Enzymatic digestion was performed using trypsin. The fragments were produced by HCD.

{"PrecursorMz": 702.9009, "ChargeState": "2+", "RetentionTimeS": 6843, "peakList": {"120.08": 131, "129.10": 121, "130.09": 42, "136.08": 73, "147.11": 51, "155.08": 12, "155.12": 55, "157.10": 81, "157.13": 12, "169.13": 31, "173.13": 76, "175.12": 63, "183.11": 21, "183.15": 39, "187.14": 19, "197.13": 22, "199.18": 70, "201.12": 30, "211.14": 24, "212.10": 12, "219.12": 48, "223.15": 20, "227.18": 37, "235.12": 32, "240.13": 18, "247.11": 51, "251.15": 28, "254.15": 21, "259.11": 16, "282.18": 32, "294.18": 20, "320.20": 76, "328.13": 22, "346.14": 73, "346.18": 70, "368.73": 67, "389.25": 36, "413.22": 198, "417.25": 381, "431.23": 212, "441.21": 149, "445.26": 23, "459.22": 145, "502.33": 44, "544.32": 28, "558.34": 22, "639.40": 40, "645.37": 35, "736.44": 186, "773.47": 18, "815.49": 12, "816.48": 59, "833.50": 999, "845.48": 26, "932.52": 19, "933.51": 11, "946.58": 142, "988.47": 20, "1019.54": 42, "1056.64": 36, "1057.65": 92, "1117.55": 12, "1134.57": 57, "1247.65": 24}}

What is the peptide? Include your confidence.
[-17.0265]-QFSILPPHILTR
Confidence: secure

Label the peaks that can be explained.
120.08 immonium F; 173.13 internal SI-CO; 175.12 y1; 183.11 internal SI-H2O; 183.15 internal LP-CO; 199.18 internal IL-CO; 201.12 internal SI; 211.14 internal LP; 223.15 internal HI-CO; 227.18 internal IL; 235.12 internal PH; 251.15 internal HI; 259.11 b2; 328.13 b3-H2O; 346.14 b3; 368.73 y6(2+); 389.25 y3; 417.25 y7(2+); 431.23 a4; 441.21 b4-H2O; 445.26 internal LPPH; 459.22 b4; 502.33 y4; 558.34 internal PPHIL; 736.44 y6; 815.49 y7-H2O; 816.48 y7-NH3; 833.50 y7; 946.58 y8

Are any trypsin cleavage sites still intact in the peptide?
None.

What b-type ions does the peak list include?
b2, b3 and b4.

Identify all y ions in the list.
y1, y3, y4, y6, y7 and y8.

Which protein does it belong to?
Activating signal cointegrator 1 complex subunit 3 (ASCC3, Q8N3C0), residues 1129 to 1140.